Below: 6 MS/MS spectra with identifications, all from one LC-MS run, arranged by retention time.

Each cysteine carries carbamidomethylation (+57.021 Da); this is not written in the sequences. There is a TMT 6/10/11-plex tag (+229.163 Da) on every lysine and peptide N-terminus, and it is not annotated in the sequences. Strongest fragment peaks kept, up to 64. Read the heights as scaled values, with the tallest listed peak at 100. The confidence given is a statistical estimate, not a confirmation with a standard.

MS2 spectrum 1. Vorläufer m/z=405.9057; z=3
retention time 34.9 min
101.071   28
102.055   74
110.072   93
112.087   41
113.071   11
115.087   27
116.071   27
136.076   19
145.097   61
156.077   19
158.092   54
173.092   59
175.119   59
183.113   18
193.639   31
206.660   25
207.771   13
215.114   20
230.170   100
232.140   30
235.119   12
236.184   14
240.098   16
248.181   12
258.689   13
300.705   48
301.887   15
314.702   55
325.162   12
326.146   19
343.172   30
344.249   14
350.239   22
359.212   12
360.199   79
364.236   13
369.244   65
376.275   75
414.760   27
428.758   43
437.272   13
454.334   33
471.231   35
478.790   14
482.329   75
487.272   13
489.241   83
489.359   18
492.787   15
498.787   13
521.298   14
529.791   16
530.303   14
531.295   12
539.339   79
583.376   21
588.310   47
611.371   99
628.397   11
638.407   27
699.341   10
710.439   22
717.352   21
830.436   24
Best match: RLEVEQGR (almost certain)
Explained intensity: 52%
Interpreted peaks:
tag ion: 230.170
b3-NH3: 611.371
y4: 489.241
y3: 360.199
b2-NH3: 482.329
E immonium: 102.055
y1: 175.119
b3 2+: 314.702
y1-NH3: 158.092
y5: 588.310
b5 2+: 428.758
R-NH3 immonium: 112.087
y4-H2O: 471.231
b1 2+: 193.639
y2: 232.140
y3-NH3: 343.172
Q immonium: 101.071
y7: 830.436
b4-NH3: 710.439
y6: 717.352
y2-NH3: 215.114
b6 2+: 492.787
b7 2+: 521.298
b4 2+: 364.236
b3: 628.397
y6-H2O: 699.341

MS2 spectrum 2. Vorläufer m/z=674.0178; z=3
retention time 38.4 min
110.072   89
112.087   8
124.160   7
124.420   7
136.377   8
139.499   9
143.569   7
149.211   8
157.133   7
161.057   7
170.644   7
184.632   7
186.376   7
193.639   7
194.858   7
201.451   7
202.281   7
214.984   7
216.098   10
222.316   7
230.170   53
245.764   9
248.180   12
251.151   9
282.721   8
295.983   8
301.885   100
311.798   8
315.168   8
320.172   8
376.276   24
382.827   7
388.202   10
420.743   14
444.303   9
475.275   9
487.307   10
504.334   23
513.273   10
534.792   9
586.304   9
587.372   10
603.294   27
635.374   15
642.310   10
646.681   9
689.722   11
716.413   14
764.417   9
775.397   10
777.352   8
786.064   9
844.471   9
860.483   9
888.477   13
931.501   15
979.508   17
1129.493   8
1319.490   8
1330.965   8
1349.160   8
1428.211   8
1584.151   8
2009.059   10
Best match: RMEELH[+15.9949]SQEMQK (highly likely); RMEELHSQEM[+15.9949]QK (less likely)
Positional isomers that this scan does not fully resolve.
Explained intensity: 36% | Protein match: Splicing factor, proline- and glutamine-rich (Sfpq, Q8VIJ6)
Interpreted peaks, assuming the first:
H immonium: 110.072
tag ion: 230.170
y1: 376.276
y2: 504.334
y6: 979.508
y3: 635.374
b5: 888.477
y2-NH3: 487.307
b4: 775.397
b4 2+: 388.202
a5: 860.483
y4: 764.417
b3-NH3 2+: 315.168
R-NH3 immonium: 112.087
b1 2+: 193.639

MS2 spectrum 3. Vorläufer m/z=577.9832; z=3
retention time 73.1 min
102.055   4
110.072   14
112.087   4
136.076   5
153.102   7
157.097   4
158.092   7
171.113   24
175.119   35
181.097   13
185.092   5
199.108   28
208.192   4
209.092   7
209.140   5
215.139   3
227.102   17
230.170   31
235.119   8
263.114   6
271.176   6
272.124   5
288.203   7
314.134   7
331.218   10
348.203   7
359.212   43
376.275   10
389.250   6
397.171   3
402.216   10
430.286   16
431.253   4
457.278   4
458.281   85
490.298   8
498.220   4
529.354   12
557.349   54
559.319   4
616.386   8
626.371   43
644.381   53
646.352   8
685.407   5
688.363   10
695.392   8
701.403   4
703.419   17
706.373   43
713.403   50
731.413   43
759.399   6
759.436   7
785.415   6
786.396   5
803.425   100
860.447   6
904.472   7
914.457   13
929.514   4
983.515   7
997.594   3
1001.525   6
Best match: EVVSSPTPESTTLR (almost certain)
Explained intensity: 86% | Protein match: Striated muscle-specific serine/threonine-protein kinase (Speg, Q62407)
Interpreted peaks:
y7: 803.425
b2: 458.281
b3: 557.349
b4: 644.381
b5-H2O: 713.403
b4-H2O: 626.371
y6: 706.373
b5: 731.413
b1: 359.212
y1: 175.119
tag ion: 230.170
int(PT): 199.108
int(PT-CO): 171.113
int(PE): 227.102
a5: 703.419
a2: 430.286
int(PT-H2O): 181.097
a3: 529.354
y6-H2O: 688.363
a1: 331.218
y7 2+: 402.216
y4: 490.298
a4: 616.386
y8: 904.472
y2: 288.203
int(PES): 314.134
y1-NH3: 158.092
y9-H2O: 983.515
int(PE-H2O): 209.092
y7-H2O: 785.415
y2-NH3: 271.176
y3: 389.250
y9: 1001.525
y7-NH3: 786.396
int(SSP): 272.124
int(SP): 185.092
E immonium: 102.055
int(SP-CO): 157.097
R-NH3 immonium: 112.087
b7: 929.514
y5-H2O: 559.319
int(TL): 215.139

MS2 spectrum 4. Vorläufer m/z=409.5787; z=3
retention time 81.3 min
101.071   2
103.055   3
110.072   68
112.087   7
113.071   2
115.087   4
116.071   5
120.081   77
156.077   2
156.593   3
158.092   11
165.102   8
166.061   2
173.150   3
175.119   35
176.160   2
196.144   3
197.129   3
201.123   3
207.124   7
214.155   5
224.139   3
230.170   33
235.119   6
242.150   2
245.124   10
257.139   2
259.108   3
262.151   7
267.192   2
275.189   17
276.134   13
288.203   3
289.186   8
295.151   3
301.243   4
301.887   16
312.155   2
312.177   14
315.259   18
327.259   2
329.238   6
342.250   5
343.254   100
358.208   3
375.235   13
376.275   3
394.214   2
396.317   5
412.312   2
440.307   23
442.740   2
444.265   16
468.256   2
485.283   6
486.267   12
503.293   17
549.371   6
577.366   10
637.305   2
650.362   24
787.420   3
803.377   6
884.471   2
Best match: LPHFQLSR (almost certain)
Explained intensity: 78% | Protein match: Transmembrane protein 33 (Tmem33, Q9CR67)
Interpreted peaks:
b1: 343.254
F immonium: 120.081
H immonium: 110.072
y1: 175.119
tag ion: 230.170
y5: 650.362
b2: 440.307
a1: 315.259
y4: 503.293
y3: 375.235
int(FQ): 276.134
y4-NH3: 486.267
y1-NH3: 158.092
b3: 577.366
y2-NH3: 245.124
b3 2+: 289.186
R-NH3 immonium: 112.087
int(PH-CO): 207.124
y2: 262.151
a3: 549.371
int(PH): 235.119
y4-H2O: 485.283
int(QL-CO): 214.155
y3-NH3: 358.208
y6: 787.420
int(LS): 201.123
int(QL): 242.150
y6 2+: 394.214
y7 2+: 442.740
y7: 884.471
Q immonium: 101.071
a2: 412.312

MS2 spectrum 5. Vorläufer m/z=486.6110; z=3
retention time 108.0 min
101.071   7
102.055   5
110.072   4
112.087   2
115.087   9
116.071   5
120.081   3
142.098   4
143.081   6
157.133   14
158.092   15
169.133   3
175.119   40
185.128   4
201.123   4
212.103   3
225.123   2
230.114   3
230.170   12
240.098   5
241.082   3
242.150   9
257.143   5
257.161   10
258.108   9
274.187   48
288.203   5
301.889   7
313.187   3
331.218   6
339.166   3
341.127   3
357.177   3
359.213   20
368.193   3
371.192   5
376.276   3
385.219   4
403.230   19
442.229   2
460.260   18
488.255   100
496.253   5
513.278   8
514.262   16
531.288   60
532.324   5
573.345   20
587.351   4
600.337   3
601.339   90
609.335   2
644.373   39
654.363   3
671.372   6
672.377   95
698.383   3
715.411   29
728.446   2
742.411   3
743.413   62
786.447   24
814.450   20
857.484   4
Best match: EELAAALQEVR (almost certain)
Explained intensity: 91% | Protein match: Catenin alpha-3 (Ctnna3, Q65CL1)
Interpreted peaks:
b2: 488.255
b4: 672.377
b3: 601.339
b5: 743.413
y4: 531.288
y2: 274.187
y1: 175.119
y5: 644.373
y6: 715.411
y7: 786.447
b1: 359.213
b6: 814.450
a3: 573.345
y3: 403.230
a2: 460.260
y4-NH3: 514.262
y1-NH3: 158.092
int(LA-CO): 157.133
tag ion: 230.170
y2-NH3: 257.161
int(AA-CO): 115.087
int(LQ): 242.150
int(QE): 258.108
y4-H2O: 513.278
Q immonium: 101.071
a1: 331.218
int(AA): 143.081
y4-H2O 2+: 257.143
E immonium: 102.055
int(LQE): 371.192
int(QE-H2O): 240.098
y8: 857.484
int(LA): 185.128
y3-H2O: 385.219
int(QEV): 357.177
int(ALQ): 313.187
int(QEV-H2O): 339.166
int(QE-CO): 230.114
y6-NH3: 698.383
b4-H2O: 654.363
R-NH3 immonium: 112.087
int(ALQE): 442.229

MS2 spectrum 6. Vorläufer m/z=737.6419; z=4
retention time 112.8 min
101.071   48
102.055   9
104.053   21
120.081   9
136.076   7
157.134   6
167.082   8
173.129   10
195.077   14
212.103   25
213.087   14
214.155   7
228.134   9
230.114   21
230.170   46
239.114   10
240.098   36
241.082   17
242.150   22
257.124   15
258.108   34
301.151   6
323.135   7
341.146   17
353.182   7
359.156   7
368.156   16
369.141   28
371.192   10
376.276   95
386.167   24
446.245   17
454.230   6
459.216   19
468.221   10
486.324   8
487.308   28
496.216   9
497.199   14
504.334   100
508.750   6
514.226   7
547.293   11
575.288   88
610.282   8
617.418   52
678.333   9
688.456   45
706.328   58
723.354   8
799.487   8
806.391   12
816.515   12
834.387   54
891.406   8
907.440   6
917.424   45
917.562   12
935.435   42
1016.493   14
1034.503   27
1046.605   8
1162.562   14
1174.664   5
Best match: SEEMQTVQQEQILQETQALQK (almost certain)
Explained intensity: 84% | Protein match: Plectin (Plec, Q9QXS1)
Interpreted peaks:
y2: 504.334
y1: 376.276
b3: 575.288
b4: 706.328
b5: 834.387
y3: 617.418
Q immonium: 101.071
tag ion: 230.170
b6-H2O: 917.424
y4: 688.456
b6: 935.435
int(QE-H2O): 240.098
int(QE): 258.108
y2-NH3: 487.308
b7: 1034.503
int(QT-H2O): 212.103
int(QQE): 386.167
int(QI): 242.150
M immonium: 104.053
int(QT): 230.114
int(QET-H2O): 341.146
b2: 446.245
int(QQE-H2O): 368.156
int(QQ): 257.124
b7-H2O: 1016.493
b8: 1162.562
y6: 917.562
y5: 816.515
a5: 806.391
a3: 547.293
int(EQI): 371.192
E immonium: 102.055
a4: 678.333
int(VQ): 228.134
y7: 1046.605
y2-H2O: 486.324
y5-NH3: 799.487
int(EQI-H2O): 353.182
int(QET): 359.156
int(QI-CO): 214.155
int(QQEQ): 514.226
int(TQA): 301.151
a6: 907.440
y8: 1174.664

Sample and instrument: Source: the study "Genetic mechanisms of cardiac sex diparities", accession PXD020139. This sample is of Mus musculus origin. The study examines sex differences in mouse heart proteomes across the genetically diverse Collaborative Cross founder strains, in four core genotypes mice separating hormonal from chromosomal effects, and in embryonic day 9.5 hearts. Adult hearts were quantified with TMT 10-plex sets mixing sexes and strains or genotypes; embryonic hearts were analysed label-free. Hearts lysed with or without subcellular fractionation, reduced (TCEP), alkylated (CAM), methanol/chloroform precipitated, trypsin digested, TMT 10-plex labelled (adult) or label-free (e9.5), StageTip or high-pH reversed-phase fractionated into 10 fractions, LC-MS/MS on Q Exactive HF. The sample: material: heart; mixed conditions: sexes and strains or genotypes in one TMT set; fraction: 3. Proteolysis was carried out with trypsin. Mass spectrometer: Q Exactive HF. Fragmentation method: HCD.